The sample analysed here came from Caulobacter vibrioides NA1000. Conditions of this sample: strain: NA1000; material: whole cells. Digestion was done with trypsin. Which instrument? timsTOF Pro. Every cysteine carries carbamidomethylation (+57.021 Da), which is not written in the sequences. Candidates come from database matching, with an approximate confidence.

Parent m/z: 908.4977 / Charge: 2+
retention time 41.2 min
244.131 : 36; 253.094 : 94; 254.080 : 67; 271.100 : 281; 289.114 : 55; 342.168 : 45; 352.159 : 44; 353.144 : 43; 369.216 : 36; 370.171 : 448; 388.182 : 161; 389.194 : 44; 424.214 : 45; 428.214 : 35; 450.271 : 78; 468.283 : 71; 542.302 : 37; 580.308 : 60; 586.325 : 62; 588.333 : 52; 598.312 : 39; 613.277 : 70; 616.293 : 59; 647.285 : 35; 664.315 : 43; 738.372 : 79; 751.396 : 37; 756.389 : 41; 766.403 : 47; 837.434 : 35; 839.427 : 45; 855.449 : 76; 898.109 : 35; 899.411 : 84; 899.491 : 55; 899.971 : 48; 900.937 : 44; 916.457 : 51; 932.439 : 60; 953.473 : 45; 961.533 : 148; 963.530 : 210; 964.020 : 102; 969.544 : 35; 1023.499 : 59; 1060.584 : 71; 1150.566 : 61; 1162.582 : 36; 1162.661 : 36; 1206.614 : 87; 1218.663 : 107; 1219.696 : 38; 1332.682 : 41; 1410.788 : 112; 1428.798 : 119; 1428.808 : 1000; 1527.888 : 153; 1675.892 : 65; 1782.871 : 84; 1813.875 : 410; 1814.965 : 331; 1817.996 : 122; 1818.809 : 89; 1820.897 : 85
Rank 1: NSSVPIGTVPIYQALEK, 90%
Calculated mass: 1814.9778 Da
Bonds covered: 7 of 16
Peak assignments:
271.100: b3-18
289.114: b3
370.171: b4-18
388.182: b4
468.283: int PIGTV
580.308: b6-18
588.333: y5
598.312: b6
738.372: b8-18
751.396: y6
756.389: b8
837.434: b9-18
855.449: b9
899.491: parent-18^2
899.971: parent-17^2
961.533: y8
1218.663: y11
1410.788: y13-18
1428.808: y13
1527.888: y14